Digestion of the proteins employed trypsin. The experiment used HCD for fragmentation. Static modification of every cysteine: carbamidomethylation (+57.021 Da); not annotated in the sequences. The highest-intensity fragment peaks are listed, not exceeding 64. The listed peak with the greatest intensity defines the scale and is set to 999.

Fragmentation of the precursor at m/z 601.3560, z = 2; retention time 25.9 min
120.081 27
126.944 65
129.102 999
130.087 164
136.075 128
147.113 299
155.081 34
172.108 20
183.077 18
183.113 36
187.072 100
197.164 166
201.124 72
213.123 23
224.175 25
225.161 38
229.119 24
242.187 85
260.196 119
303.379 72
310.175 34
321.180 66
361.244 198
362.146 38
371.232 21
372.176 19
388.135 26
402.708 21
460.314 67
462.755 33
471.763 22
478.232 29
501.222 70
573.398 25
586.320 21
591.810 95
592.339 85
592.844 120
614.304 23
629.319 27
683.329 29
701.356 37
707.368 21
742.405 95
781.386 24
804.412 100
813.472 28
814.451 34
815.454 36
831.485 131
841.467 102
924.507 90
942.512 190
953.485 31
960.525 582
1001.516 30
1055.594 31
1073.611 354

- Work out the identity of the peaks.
  y1 (147.11), y2 (260.20), y3 (361.24), y4 (460.31), y5 (573.40), y7 (831.49), y8 (960.53), y9 (1073.61), b2 (242.19), b3 (371.23), b5 (629.32), b6 (742.41), b7 (841.47), b8 (942.51), b8++ (471.76), b9 (1055.59), y1-H2O (129.10), y1-NH3 (130.09), y7-H2O (813.47), y7-NH3 (814.45), b2-H2O (224.18), b2-NH3 (225.16), b8-H2O (924.51), b8-H2O++ (462.76), prec-NH3++ (592.84), internal VT-H2O (183.11), internal VT (201.12), internal IEE (372.18), internal EEE (388.14), internal IEEE (501.22)

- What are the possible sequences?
  KIEEEIVTLK
Assignment confidence: 0.99

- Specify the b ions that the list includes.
  b2, b3, b5, b6, b7, b8 and b9.

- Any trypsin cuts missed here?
  1 in total, after K1.